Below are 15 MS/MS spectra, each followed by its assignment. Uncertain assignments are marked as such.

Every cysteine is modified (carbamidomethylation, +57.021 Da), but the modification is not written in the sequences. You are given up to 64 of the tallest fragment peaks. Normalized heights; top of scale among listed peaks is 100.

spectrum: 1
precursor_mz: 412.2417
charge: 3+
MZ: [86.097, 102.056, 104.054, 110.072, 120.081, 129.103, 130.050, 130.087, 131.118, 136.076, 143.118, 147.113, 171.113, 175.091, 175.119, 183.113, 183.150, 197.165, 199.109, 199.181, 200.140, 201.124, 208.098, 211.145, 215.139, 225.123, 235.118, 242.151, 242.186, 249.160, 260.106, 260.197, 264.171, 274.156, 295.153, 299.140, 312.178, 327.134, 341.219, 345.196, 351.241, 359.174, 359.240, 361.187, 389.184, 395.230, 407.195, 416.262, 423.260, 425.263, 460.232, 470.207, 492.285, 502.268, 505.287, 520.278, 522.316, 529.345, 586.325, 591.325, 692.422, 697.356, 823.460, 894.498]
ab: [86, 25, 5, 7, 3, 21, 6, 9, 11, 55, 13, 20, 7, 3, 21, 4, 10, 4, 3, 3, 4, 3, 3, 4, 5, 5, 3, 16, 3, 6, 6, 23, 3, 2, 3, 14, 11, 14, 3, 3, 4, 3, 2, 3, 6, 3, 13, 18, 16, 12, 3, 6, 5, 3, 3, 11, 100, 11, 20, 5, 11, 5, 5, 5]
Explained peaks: no assignments
Sequence: unidentified

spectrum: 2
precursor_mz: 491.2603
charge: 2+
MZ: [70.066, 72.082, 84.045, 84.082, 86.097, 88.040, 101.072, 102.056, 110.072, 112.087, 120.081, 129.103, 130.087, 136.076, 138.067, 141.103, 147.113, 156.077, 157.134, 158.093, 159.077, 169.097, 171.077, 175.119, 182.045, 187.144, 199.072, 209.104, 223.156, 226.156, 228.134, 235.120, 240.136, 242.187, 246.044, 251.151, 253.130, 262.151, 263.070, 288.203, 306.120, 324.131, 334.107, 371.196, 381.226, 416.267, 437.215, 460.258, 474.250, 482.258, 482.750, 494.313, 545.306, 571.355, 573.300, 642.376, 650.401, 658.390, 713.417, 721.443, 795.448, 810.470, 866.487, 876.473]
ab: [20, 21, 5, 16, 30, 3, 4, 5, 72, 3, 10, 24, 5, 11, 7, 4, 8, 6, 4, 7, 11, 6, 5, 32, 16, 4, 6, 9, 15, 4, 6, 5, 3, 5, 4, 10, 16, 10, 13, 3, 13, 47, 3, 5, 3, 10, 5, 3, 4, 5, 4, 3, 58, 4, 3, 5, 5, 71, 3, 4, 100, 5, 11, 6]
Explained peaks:
mz,ion
175.119,y1 +R
288.203,y2 +L
416.267,y3 +Q
545.306,y4 +E
658.390,y5 +I
795.448,y6 +H
866.487,y7 +A
324.131,b3 +DAH
437.215,b4 +I
158.093,y1-NH3
306.120,b3-H2O
88.040,a1
159.077,a2
482.258,precursor-H2O 2+
482.750,precursor-NH3 2+
209.104,int AH
223.156,int HI-CO
251.151,int HI
371.196,int IEQ
84.045,immonium E-H2O
86.097,immonium L/I
101.072,immonium Q
102.056,immonium E
110.072,immonium H
112.087,immonium R-NH3
Sequence: DAHIEQLR
Reliability: 99%

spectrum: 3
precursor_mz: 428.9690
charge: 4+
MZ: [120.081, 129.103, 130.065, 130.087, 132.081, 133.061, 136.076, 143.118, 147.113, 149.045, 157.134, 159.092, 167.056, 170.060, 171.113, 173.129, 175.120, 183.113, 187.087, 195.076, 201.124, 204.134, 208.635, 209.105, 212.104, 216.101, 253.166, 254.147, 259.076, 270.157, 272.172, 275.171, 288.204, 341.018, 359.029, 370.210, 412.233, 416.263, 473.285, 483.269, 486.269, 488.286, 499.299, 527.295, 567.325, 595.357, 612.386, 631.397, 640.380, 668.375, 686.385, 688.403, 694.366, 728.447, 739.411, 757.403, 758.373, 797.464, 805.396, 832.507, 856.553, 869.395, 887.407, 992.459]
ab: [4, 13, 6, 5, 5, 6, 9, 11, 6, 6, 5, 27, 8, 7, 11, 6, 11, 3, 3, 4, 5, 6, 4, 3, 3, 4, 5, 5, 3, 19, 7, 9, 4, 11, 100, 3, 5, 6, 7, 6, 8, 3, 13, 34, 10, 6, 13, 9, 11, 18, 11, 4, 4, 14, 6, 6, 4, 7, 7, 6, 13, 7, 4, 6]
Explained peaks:
mz,ion
147.113,y1 +K
204.134,y2 +G
275.171,y3 +A
412.233,y4 +H
483.269,y5 +A
887.407,y8 +EM[Oxidation]Q
527.295,b4
640.380,b5 +I
129.103,y1-H2O
130.087,y1-NH3
694.366,y7-CH4SO
869.395,y8-H2O
253.166,b2-NH3
499.299,a4
612.386,a5
159.092,immonium W
Sequence: LREQIWEM[Oxidation]QAHAGK
Reliability: 99%

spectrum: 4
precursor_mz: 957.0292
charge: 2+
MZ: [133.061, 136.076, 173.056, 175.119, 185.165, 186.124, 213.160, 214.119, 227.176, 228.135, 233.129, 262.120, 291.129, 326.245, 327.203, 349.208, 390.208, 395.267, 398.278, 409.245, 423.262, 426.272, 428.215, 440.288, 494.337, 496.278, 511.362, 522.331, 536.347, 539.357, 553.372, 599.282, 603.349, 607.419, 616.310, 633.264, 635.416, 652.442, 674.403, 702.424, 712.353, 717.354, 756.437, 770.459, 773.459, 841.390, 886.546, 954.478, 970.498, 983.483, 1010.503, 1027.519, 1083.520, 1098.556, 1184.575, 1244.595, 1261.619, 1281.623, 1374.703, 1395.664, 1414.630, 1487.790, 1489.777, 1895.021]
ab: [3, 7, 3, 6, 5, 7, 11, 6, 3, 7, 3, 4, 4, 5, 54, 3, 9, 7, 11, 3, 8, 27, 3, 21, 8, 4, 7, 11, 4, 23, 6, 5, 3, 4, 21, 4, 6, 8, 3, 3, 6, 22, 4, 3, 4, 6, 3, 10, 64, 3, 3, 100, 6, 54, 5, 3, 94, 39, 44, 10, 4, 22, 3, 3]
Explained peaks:
mz,ion
175.119,y1 +R
390.208,y3 +SQ
616.310,y5 +PE
717.354,y6 +T
970.498,y9 +PGV
1027.519,y10 +G
1098.556,y11 +A
1261.619,y12 +Y
1374.703,y13 +I
1487.790,y14 +L
213.160,b2 +VL
327.203,b3 +N
426.272,b4 +V
539.357,b5 +L
652.442,b6 +I
886.546,b8 +YA
599.282,y5-NH3
1244.595,y12-NH3
409.245,b4-NH3
522.331,b5-NH3
635.416,b6-NH3
185.165,a2
398.278,a4
511.362,a5
186.124,int NV-CO
214.119,int NV
227.176,int LI
228.135,int LN
326.245,int VLI
440.288,int LNVL
136.076,immonium Y
Sequence: VLNVLIYAGPGVTPESQR
Reliability: 99%

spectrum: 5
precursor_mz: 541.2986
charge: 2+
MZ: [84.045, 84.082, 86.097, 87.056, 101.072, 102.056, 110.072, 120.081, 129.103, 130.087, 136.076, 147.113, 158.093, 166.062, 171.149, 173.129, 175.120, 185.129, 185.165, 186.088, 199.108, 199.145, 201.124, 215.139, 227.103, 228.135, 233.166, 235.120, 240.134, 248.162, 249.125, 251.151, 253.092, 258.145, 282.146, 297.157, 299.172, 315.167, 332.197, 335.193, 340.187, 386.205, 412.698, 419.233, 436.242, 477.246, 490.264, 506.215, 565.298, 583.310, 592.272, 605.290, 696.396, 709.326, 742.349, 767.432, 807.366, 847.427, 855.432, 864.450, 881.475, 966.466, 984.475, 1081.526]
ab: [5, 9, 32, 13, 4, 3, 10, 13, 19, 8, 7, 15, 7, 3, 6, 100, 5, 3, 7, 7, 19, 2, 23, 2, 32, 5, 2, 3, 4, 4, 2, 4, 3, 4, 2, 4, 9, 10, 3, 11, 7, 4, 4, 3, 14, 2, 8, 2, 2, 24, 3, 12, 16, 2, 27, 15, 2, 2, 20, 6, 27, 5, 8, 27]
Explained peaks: no assignments
Sequence: unidentified

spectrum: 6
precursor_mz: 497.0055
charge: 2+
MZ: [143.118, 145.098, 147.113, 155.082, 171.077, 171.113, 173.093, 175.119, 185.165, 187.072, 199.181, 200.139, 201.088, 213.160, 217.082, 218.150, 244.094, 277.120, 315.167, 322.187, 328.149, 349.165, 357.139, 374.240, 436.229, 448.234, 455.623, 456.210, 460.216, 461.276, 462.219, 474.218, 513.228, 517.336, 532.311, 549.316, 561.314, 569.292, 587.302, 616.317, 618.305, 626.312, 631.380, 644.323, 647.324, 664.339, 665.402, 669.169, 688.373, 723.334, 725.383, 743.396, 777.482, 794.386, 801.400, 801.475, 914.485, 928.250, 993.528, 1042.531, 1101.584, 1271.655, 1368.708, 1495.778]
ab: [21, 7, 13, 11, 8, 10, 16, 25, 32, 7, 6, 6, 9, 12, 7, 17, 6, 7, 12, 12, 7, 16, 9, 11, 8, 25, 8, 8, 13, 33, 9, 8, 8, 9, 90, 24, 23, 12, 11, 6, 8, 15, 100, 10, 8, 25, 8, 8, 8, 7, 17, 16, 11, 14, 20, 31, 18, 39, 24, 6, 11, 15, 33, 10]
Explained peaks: no assignments
Sequence: none found

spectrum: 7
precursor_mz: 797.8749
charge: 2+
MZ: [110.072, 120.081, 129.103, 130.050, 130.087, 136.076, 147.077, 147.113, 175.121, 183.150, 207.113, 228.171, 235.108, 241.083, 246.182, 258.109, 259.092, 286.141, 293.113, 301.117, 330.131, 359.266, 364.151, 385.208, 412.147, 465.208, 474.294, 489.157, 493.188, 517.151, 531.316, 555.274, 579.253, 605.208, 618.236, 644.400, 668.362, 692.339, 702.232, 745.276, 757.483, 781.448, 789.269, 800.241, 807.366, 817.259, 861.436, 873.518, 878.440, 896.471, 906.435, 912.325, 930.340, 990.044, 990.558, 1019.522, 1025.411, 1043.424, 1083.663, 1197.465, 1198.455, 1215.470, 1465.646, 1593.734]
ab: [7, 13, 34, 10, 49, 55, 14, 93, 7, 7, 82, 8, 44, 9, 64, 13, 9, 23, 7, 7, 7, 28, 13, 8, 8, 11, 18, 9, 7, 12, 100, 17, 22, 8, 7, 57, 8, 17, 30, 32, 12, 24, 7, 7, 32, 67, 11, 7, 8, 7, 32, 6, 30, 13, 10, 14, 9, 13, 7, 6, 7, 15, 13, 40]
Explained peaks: no assignments
Sequence: not identified

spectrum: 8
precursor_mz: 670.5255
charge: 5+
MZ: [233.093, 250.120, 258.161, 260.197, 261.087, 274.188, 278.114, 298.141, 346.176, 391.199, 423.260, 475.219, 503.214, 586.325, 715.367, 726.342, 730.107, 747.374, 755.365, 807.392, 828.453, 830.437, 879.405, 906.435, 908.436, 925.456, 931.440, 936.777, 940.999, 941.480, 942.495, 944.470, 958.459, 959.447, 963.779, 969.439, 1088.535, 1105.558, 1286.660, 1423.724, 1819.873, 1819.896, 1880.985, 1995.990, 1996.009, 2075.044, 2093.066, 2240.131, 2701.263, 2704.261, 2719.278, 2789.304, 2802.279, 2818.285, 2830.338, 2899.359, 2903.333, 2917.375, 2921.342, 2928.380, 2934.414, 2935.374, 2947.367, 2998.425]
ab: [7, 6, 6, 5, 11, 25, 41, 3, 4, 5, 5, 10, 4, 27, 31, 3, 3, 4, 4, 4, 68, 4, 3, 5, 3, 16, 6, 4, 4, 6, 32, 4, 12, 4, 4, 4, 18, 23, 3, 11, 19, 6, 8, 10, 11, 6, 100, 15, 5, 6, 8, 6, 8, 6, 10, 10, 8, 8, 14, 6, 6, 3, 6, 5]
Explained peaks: no assignments
Sequence: unidentified

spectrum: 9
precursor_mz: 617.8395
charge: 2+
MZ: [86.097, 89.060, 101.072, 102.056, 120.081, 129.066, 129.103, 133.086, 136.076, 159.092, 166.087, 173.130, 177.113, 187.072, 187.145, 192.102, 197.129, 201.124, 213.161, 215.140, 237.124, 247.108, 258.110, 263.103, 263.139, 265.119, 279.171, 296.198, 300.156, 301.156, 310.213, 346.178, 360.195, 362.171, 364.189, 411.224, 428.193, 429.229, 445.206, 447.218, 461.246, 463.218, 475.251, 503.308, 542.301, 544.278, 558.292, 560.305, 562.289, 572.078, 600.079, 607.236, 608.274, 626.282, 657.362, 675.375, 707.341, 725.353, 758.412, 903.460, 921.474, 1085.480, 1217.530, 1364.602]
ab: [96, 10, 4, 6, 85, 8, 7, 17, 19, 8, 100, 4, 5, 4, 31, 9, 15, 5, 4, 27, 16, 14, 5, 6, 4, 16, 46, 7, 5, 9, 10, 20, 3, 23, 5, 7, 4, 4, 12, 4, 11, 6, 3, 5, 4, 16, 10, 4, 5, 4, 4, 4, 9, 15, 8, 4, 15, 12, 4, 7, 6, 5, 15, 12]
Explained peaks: no assignments
Sequence: no peptide assigned

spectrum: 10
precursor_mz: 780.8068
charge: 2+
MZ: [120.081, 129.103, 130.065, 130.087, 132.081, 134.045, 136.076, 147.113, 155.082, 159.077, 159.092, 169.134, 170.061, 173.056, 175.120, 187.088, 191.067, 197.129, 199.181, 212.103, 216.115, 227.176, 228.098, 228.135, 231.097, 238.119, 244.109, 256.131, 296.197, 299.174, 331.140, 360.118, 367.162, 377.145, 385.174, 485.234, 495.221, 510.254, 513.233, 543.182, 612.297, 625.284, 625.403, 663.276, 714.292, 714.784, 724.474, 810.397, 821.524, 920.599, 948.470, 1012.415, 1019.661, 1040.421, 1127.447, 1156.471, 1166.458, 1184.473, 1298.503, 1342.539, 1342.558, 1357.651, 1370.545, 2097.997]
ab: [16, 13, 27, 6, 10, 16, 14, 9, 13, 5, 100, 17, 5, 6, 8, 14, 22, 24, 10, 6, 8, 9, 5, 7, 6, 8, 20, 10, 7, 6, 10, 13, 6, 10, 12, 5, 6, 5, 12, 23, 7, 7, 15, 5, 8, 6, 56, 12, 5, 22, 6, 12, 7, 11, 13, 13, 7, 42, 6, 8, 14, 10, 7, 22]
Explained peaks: no assignments
Sequence: no reliable match

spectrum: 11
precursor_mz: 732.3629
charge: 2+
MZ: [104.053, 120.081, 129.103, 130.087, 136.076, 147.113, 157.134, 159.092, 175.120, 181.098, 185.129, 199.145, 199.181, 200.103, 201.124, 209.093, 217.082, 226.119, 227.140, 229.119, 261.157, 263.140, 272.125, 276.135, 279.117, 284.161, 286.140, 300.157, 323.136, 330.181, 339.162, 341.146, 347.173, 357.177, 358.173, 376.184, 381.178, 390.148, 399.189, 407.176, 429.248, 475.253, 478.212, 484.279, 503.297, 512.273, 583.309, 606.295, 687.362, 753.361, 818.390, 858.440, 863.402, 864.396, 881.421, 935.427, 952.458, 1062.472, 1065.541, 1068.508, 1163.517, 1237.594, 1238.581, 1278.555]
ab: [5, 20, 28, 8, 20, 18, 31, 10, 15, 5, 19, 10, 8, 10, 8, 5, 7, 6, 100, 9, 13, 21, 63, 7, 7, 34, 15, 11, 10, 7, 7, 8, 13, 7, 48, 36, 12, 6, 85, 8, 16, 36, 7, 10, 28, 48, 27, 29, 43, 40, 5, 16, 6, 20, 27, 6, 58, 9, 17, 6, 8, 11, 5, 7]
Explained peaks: no assignments
Sequence: no confident match

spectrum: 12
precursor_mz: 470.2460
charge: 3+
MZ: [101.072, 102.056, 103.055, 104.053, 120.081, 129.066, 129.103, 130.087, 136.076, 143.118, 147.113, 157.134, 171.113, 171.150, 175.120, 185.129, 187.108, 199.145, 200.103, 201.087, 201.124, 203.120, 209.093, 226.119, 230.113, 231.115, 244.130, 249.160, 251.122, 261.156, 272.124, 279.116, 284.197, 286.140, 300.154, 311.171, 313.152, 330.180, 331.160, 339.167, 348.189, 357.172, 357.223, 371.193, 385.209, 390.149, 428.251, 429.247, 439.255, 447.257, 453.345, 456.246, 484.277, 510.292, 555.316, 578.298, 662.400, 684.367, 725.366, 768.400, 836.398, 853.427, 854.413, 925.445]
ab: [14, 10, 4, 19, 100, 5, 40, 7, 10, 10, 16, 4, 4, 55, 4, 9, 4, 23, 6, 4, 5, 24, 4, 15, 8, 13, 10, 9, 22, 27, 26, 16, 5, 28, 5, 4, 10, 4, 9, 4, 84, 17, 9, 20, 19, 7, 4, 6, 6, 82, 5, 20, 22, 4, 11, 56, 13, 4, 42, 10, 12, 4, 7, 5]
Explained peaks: no assignments
Sequence: no peptide assigned

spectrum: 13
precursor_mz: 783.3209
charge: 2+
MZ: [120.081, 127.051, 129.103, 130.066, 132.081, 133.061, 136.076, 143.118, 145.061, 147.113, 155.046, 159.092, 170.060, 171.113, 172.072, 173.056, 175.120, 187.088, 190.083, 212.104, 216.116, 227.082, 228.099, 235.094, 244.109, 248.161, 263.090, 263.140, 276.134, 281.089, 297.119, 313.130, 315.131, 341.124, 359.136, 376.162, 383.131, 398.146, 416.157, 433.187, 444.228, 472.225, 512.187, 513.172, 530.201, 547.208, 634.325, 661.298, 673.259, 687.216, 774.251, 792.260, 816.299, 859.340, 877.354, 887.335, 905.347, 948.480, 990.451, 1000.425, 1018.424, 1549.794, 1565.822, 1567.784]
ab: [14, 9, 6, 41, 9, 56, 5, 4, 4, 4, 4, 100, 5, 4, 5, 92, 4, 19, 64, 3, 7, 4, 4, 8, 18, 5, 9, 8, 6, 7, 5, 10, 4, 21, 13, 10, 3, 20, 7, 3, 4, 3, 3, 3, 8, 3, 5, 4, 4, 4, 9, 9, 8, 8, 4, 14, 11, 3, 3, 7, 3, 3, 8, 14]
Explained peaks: no assignments
Sequence: not identified

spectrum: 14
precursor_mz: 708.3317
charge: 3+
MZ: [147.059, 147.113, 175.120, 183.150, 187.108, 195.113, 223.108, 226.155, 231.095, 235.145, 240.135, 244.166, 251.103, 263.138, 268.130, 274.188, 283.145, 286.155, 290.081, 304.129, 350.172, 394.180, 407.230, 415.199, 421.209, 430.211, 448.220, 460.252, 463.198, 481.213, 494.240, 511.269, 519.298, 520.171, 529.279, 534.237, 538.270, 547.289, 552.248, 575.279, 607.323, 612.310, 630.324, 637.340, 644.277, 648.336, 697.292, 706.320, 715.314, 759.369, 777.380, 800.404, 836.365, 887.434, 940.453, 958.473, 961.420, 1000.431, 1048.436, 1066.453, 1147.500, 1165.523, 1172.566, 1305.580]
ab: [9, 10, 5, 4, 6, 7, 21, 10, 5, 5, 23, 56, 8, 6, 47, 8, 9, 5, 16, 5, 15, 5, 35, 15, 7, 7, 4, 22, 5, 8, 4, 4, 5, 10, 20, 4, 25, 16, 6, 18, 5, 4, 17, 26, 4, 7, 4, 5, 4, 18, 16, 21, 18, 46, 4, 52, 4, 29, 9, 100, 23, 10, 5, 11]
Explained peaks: no assignments
Sequence: unidentified

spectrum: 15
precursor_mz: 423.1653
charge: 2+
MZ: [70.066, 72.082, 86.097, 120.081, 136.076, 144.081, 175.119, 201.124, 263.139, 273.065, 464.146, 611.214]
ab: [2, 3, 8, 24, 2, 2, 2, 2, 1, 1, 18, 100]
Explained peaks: no assignments
Sequence: unknown

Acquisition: Sample species: Sordaria macrospora. The study establishes TurboID-based proximity labeling (BioID) in the filamentous fungus Sordaria macrospora, using the STRIPAK complex interactor SCI1 as bait. Four biological replicates of a deletion strain complemented with SCI1-TurboID and four of a control strain expressing free TurboID were biotin-boosted, and biotinylated proteins were affinity-enriched and quantified label-free. Proteolytic enzyme: trypsin. Measured on Q Exactive HF. Charge deconvolution was applied to those fragments whose charge was readable.